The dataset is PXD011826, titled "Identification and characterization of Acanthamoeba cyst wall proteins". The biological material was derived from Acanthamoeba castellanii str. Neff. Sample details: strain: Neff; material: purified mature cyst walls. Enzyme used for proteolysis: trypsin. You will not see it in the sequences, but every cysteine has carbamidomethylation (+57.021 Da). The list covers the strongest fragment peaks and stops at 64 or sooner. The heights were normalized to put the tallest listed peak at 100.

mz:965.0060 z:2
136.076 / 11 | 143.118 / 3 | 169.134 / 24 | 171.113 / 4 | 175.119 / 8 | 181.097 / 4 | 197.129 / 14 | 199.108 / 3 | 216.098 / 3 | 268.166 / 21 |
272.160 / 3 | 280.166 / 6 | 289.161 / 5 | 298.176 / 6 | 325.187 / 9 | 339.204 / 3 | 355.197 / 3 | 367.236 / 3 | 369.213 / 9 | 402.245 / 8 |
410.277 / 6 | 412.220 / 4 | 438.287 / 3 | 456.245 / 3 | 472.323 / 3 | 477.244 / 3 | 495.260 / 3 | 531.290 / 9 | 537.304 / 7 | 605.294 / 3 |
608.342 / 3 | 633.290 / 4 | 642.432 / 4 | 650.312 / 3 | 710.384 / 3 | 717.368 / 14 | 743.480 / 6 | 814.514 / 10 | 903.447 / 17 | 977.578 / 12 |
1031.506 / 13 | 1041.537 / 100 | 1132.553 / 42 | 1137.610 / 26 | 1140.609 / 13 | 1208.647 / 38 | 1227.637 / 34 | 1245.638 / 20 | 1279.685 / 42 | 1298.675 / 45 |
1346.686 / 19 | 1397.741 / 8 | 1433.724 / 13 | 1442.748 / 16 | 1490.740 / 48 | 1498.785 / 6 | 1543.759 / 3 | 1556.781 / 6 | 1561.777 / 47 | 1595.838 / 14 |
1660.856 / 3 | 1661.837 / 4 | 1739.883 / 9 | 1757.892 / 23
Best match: TGLTNYAACYATGLLLAR
Est. probability: 90%
Other possibilities: none found
Modified residues: only the fixed ones; Calculated mass: 1927.9826 Da; Matched intensity: 23%; Backbone bonds with an ion: 12 of 17; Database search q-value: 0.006; From protein: Ribosomal L18p/L5e family (ACA1_378220, L8GRC7); Taxon: Acanthamoeba castellanii; Precursor neutral mass: 1927.997 Da; Order taken from the database: T1-L3, G13-L14, L15-A17
Peak annotations: 136.076 is immonium Y, 175.119 is y1, 272.160 is b3, 355.197 is b4-H2O, 472.323 is y4, 633.290 is b6-NH3, 642.432 is y6, 650.312 is b6, 743.480 is y7, 814.514 is y8, 977.578 is y9, 1137.610 is y10, 1208.647 is y11, 1279.685 is y12, 1442.748 is y13, 1556.781 is y14
Probably co-isolated: IGYPTVASVPYALTSSFR/2 at m/z 965.01, with 171.113 is b2, 710.384 is y6, 1041.537 is y9, 1140.609 is y10, 1227.637 is y11, 1298.675 is y12, 1397.741 is y13, 1498.785 is y14, 1595.838 is y15